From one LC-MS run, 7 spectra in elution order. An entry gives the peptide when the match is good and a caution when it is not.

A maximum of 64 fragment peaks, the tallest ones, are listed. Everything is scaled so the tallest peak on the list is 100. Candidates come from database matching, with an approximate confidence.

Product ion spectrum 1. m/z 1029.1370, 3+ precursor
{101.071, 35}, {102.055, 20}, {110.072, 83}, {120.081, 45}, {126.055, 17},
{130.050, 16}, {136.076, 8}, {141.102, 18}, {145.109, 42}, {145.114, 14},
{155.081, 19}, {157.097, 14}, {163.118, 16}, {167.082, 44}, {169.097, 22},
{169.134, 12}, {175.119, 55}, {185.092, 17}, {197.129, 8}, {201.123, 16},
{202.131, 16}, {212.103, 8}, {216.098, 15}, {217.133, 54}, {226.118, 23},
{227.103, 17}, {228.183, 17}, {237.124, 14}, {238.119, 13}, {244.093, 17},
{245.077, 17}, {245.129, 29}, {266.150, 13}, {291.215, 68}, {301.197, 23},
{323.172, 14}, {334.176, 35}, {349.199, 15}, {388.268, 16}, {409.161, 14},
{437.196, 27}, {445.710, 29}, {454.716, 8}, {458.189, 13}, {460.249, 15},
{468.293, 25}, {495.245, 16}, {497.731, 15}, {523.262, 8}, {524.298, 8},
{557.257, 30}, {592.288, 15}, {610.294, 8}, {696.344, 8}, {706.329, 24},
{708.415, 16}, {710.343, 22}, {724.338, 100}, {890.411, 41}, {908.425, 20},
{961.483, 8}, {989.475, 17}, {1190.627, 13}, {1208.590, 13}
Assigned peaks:
- y2 +FA, 237.124
- y3 +P, 334.176
- b1 +[iTRAQ4plex]-G, 202.131
- b2 +F, 349.199
- b4 +SS, 523.262
- b5 +S, 610.294
- b6 +N, 724.338
- b8 +PS, 908.425
- y11-H3PO4, 1208.590
- b5-H2O, 592.288
- b6-H2O, 706.329
- b8-H2O, 890.411
- b9-H2O, 989.475
- a6, 696.344
- int(PASSD), 458.189
- Q immonium, 101.071
- H immonium, 110.072
- F immonium, 120.081
- cleaved tag, 145.109
Candidate: [iTRAQ4plex]-GFSSSNPSVVSQPASSDPHRS[Phospho]PFGNPFA isolated at M+1, probability 0.85
Formula: C129[13C]3H195N37[15N]O46P; Bonds covered: 8 of 27

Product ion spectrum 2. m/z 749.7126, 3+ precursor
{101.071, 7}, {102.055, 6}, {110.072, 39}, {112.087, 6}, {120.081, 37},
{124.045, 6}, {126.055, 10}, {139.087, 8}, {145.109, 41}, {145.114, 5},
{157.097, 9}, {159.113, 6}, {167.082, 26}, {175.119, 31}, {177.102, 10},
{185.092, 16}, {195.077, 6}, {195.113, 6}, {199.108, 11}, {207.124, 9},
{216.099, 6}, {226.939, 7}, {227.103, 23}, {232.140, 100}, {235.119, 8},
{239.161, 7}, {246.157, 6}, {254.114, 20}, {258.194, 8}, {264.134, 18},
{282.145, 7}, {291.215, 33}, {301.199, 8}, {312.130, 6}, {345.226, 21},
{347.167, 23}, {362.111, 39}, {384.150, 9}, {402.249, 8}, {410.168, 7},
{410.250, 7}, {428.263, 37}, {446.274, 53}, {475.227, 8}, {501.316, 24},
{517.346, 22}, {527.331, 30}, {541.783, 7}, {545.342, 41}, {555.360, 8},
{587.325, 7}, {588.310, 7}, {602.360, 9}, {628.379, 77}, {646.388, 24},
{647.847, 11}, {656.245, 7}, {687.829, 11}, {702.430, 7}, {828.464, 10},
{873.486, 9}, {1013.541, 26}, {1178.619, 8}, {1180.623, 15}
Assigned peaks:
- y1 +R, 175.119
- y2 +G, 232.140
- y3 +N[Deamidated], 347.167
- y4 +Q, 475.227
- y5 +L, 588.310
- y9, 1013.541
- y12^2 +PPS[Phospho], 687.829
- b1 +[iTRAQ4plex]-L, 258.194
- b2 +S, 345.226
- b3 +T, 446.274
- b4 +V, 545.342
- b5 +T, 646.388
- y10-H3PO4^2, 541.783
- b3-H2O, 428.263
- b4-H2O, 527.331
- b5-H2O, 628.379
- a4, 517.346
- int(PS-CO), 157.097
- int(PS-H2O), 167.082
- int(PS), 185.092
- int(PP), 195.113
- int(TP), 199.108
- int(SQ), 216.099
- int(PE), 227.103
- int(PPS[Phospho]), 362.111
- Q immonium, 101.071
- E immonium, 102.055
- R-NH3 immonium, 112.087
- cleaved tag, 145.109
Candidate: [iTRAQ4plex]-LSTVTPEPPS[Phospho]PSQLLQN[Deamidated]GR isolated at M+1, probability 0.90
Formula: C91[13C]3H157N25[15N]O35P; Bonds covered: 12 of 18

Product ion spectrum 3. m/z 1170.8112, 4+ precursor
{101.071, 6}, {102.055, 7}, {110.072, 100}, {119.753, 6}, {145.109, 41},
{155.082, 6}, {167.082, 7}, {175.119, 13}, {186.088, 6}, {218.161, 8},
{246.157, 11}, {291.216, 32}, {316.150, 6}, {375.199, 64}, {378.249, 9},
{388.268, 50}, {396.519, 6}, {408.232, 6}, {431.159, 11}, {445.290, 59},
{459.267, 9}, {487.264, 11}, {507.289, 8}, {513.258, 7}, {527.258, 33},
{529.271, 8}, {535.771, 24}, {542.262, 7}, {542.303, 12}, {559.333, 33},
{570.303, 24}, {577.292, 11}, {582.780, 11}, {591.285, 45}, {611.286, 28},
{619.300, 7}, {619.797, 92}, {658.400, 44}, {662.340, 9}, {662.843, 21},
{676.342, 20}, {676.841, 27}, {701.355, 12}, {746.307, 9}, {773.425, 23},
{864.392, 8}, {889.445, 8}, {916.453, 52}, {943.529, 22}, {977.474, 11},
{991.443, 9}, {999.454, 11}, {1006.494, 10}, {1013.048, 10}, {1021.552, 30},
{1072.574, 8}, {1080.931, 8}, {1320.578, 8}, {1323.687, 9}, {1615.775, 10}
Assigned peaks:
- y1 +K[iTRAQ4plex], 291.216
- y2 +P, 388.268
- y3 +G, 445.290
- y4 +N, 559.333
- y5 +V, 658.400
- y6 +D, 773.425
- y8 +GI, 943.529
- y9 +E, 1072.574
- y17^2, 1021.552
- y27^2, 1615.775
- b1 +[iTRAQ4plex]-T, 246.157
- b2 +E, 375.199
- b4 +PG, 529.271
- b6 +TA, 701.355
- b8 +TN, 916.453
- b9^2 +H, 527.258
- b10^2 +Q, 591.285
- b11^2 +G, 619.797
- b12^2 +L, 676.342
- b18^2, 999.454
- y4-NH3, 542.303
- y17-NH3^2, 1013.048
- b10-NH3^2, 582.780
- b11-NH3^2, 611.286
- a1, 218.161
- int(PG), 155.082
- int(QG), 186.088
- int(SEV), 316.150
- int(PSMD), 431.159
- Q immonium, 101.071
- E immonium, 102.055
- H immonium, 110.072
- cleaved tag, 145.109
- b12^2+i, 676.841
Candidate: [iTRAQ4plex]-TEPGTATNHQGLPSMDSEVLEMS[Phospho]PEK[iTRAQ4plex]SDGIVEGIDVNGPK[iTRAQ4plex] isolated at M+2, probability 0.90; else [iTRAQ4plex]-TEPGTATNHQGLPSMDS[Phospho]EVLEMSPEK[iTRAQ4plex]SDGIVEGIDVNGPK[iTRAQ4plex] isolated at M+2, probability 0.05
Too few site-determining ions to place the modification firmly.
Formula: C186[13C]9H318N50[15N]3O73PS2; Bonds covered: 20 of 39; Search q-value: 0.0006

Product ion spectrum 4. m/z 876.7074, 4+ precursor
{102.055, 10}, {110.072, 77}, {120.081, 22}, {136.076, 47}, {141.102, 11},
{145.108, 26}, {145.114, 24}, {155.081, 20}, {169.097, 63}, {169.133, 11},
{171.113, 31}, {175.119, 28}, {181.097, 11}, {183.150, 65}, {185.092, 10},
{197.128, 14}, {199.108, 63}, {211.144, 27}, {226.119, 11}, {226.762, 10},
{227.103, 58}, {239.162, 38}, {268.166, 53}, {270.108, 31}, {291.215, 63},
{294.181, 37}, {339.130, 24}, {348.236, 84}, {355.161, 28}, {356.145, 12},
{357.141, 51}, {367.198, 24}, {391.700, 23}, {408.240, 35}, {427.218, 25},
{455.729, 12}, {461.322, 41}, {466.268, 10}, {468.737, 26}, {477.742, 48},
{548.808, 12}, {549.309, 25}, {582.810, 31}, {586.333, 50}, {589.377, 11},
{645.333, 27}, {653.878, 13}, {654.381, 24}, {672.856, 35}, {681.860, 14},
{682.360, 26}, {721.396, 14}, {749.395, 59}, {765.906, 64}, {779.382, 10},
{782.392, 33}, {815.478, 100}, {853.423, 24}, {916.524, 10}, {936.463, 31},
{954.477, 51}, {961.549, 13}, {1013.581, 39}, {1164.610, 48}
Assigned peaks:
- y1 +K[iTRAQ4plex], 291.215
- y2 +G, 348.236
- y3 +I, 461.322
- y4 +Q, 589.377
- y6 +PE, 815.478
- y6^2, 408.240
- y7 +T, 916.524
- y8 +P, 1013.581
- b5, 645.333
- b6 +H, 782.392
- b6^2, 391.700
- b7 +A, 853.423
- b7^2, 427.218
- b8 +T, 954.477
- b8^2, 477.742
- b10 +PL, 1164.610
- b10^2, 582.810
- b12^2 +PT, 681.860
- b14^2 +PA, 765.906
- y9-H3PO4^2, 548.808
- y11-H3PO4^2, 653.878
- b8-H2O, 936.463
- b8-H2O^2, 468.737
- b12-H2O^2, 672.856
- int(PA-CO), 141.102
- int(PG), 155.081
- int(PA), 169.097
- int(AV), 171.113
- int(TP-H2O), 181.097
- int(PL-CO), 183.150
- int(SP), 185.092
- int(TP), 199.108
- int(PL), 211.144
- int(PE), 227.103
- int(PAV), 268.166
- int(PGD), 270.108
- int(PEQ), 355.161
- int(PGDS), 357.141
- int(PTPA), 367.198
- int(PTPAV), 466.268
- E immonium, 102.055
- H immonium, 110.072
- cleaved tag, 145.108
- y9-H3PO4^2+i, 549.309
- y11-H3PO4^2+i, 654.381
- b12^2+i, 682.360
Candidate: [iTRAQ4plex]-GDLSQHATPLPTPAVLPGDSPIT[Phospho]PTPEQIGK[iTRAQ4plex] isolated at M+1, probability 0.90; else [iTRAQ4plex]-GDLSQHATPLPTPAVLPGDS[Phospho]PITPTPEQIGK[iTRAQ4plex] isolated at M+1, probability 0.10
Too few site-determining ions to place the modification firmly.
Formula: C147[13C]6H249N38[15N]2O51P; Bonds covered: 14 of 30

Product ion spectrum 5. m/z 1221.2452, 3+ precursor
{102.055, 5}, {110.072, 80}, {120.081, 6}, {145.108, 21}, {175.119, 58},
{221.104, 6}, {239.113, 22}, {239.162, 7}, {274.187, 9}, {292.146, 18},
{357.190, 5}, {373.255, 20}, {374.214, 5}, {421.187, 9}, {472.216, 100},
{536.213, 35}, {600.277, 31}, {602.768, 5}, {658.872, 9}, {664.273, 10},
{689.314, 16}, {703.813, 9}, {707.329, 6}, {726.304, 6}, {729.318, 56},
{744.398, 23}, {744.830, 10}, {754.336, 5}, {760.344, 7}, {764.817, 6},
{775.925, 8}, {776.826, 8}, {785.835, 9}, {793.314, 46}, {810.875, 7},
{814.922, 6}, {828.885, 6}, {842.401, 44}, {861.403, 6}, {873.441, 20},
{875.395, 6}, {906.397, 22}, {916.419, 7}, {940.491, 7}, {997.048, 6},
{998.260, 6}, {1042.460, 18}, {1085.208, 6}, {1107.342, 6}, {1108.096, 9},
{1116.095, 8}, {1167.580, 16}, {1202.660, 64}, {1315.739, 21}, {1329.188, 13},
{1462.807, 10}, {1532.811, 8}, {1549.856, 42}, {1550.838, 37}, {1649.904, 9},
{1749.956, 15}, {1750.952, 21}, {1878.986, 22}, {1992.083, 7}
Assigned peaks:
- y1 +R, 175.119
- y2 +V, 274.187
- y3 +V, 373.255
- y6 +NQE, 744.398
- y7 +E, 873.441
- y9 +GK[iTRAQ4plex], 1202.660
- y10 +L, 1315.739
- y11 +F, 1462.807
- y12 +S, 1549.856
- y14 +TV, 1749.956
- y15 +E, 1878.986
- y16 +L, 1992.083
- b1 +[iTRAQ4plex]-M[Oxidation], 292.146
- b2 +E, 421.187
- b3 +D, 536.213
- b4 +Q, 664.273
- b5 +E, 793.314
- b6 +L, 906.397
- y12-NH3, 1532.811
- b2-CH4SO, 357.190
- b3-CH4SO, 472.216
- b4-CH4SO, 600.277
- b5-CH4SO, 729.318
- b6-CH4SO, 842.401
- b12-H3PO4^2, 785.835
- int(HT-H2O), 221.104
- int(HT), 239.113
- E immonium, 102.055
- H immonium, 110.072
- F immonium, 120.081
- cleaved tag, 145.108
- y14+i, 1750.952
Candidate: [iTRAQ4plex]-M[Oxidation]EDQELMS[Phospho]PEHTLETVSFLGK[iTRAQ4plex]ENQEVVR isolated at M+2, probability 0.95
Formula: C147[13C]6H248N39[15N]2O56PS2; Bonds covered: 18 of 27; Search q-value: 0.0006

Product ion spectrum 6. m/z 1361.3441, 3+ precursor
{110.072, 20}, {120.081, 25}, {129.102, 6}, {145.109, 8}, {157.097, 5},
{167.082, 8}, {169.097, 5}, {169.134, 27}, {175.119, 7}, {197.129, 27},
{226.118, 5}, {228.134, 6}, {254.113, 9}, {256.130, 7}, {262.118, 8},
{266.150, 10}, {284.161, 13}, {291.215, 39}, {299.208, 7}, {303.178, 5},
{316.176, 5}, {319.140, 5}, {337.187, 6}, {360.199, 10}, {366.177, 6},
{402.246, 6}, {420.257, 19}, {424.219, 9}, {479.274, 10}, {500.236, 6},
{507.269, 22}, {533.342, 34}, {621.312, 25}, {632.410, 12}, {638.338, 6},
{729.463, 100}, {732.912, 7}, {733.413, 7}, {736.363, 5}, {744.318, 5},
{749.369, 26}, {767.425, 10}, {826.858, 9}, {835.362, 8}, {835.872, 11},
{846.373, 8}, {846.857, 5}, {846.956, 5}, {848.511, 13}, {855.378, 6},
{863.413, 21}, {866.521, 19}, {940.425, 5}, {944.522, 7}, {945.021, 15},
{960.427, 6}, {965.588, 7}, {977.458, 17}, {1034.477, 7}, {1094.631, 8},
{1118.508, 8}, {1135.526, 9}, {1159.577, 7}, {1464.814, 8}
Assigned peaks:
- y1 +K[iTRAQ4plex], 291.215
- y2 +E, 420.257
- y3 +L, 533.342
- y4 +V, 632.410
- y5 +P, 729.463
- y6 +H, 866.521
- y7 +V, 965.588
- y8 +E, 1094.631
- y12, 1464.814
- y12^2, 732.912
- b2 +[iTRAQ4plex]-GT, 303.178
- b3 +G, 360.199
- b4 +F, 507.269
- b5 +N, 621.312
- b6 +Q, 749.369
- b7 +N, 863.413
- b8 +N, 977.458
- b9 +G, 1034.477
- b10 +T, 1135.526
- y2-H2O, 402.246
- y6-H2O, 848.511
- y13-H3PO4^2, 767.425
- y17-H3PO4^2, 944.522
- b8-NH3, 960.427
- b10-NH3, 1118.508
- a4, 479.274
- int(GV-CO), 129.102
- int(GV), 157.097
- int(VP-CO), 169.134
- int(VP), 197.129
- int(GLG), 228.134
- int(FN), 262.118
- int(PVS-H2O), 266.150
- int(PVS), 284.161
- int(GFN), 319.140
- int(EVH), 366.177
- int(PSSVE), 500.236
- H immonium, 110.072
- F immonium, 120.081
- cleaved tag, 145.109
- y12^2+i, 733.413
- y17-H3PO4^2+i, 945.021
Candidate: [iTRAQ4plex]-GTGFNQNNGTGSENFGLGVVPVSAS[Phospho]PSSVEVHPVLEK[iTRAQ4plex] isolated at M+2, probability 0.95
Formula: C169[13C]6H276N47[15N]2O61P; Bonds covered: 18 of 36

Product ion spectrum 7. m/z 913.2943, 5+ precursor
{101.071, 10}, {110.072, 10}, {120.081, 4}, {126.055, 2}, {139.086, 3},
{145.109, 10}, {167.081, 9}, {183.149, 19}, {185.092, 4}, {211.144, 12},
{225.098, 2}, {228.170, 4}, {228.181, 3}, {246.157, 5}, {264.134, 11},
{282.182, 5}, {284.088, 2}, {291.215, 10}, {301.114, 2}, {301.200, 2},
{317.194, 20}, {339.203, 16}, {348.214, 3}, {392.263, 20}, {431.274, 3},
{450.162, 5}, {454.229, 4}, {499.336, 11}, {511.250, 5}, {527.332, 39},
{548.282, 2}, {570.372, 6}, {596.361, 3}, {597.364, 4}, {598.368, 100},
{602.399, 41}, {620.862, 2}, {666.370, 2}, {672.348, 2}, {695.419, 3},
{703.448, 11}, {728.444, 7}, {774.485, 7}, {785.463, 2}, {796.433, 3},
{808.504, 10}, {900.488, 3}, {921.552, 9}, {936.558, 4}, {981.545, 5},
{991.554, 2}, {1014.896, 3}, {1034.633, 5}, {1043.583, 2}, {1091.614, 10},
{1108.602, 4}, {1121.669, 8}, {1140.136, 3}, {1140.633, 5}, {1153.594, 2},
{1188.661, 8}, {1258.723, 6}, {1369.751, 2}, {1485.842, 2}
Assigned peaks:
- y1 +K[iTRAQ4plex], 291.215
- y2 +T, 392.263
- y4 +PI, 602.399
- y5 +T, 703.448
- y6 +A, 774.485
- y7 +F, 921.552
- y8 +L, 1034.633
- y9 +S, 1121.669
- y10 +H, 1258.723
- y12 +VQ, 1485.842
- y18^2, 1091.614
- y19^2 +P, 1140.136
- y20^2 +P, 1188.661
- b1 +[iTRAQ4plex]-T, 246.157
- b2 +A, 317.194
- b4 +PL, 527.332
- b5 +A, 598.368
- b6 +P, 695.419
- b7 +L, 808.504
- b8 +Q, 936.558
- b10 +N[Deamidated]G, 1108.602
- y10-H2O^2, 620.862
- y11-NH3, 1369.751
- a4, 499.336
- a5, 570.372
- int(PS-H2O), 167.081
- int(PL-CO), 183.149
- int(PS), 185.092
- int(PL), 211.144
- int(HS), 225.098
- int(APL), 282.182
- int(QN[Deamidated]G), 301.114
- int(PLQ), 339.203
- int(ASK[iTRAQ4plex]), 431.274
- int(PLQN[Deamidated]), 454.229
- int(PLQN[Deamidated]G), 511.250
- int(PPPQQ), 548.282
- Q immonium, 101.071
- H immonium, 110.072
- F immonium, 120.081
- cleaved tag, 145.109
- y19^2+i, 1140.633
Candidate: [iTRAQ4plex]-TAPLAPLQN[Deamidated]GPS[Phospho]LASK[iTRAQ4plex]PSSPPPPQQFVVQHSLFATPITK[iTRAQ4plex], probability 0.65; else [iTRAQ4plex]-TAPLAPLQNGPSLASK[iTRAQ4plex]PSS[Phospho]PPPPQQFVVQHSLFATPITK[iTRAQ4plex] isolated at M+1, probability 0.15

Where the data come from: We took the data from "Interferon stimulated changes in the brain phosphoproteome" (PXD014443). Organism: Mus musculus. The study asks how type I interferon (IFN-α) changes protein phosphorylation in the brain. Primary mouse microglia and astrocytes were treated with IFN-α for 0, 5, 15 and 30 min, and cerebella of transgenic GIFN39 mice with brain-targeted IFN-α production were compared with wild-type mice. Conditions were multiplexed with isobaric labels, and peptides were split into phospho-enriched and non-phosphorylated populations with HILIC fractionation. The sample: material: primary astrocytes; extract: singly phosphorylated peptides; fraction: 2. Proteins were proteolysed with trypsin. Source instrument: Q Exactive.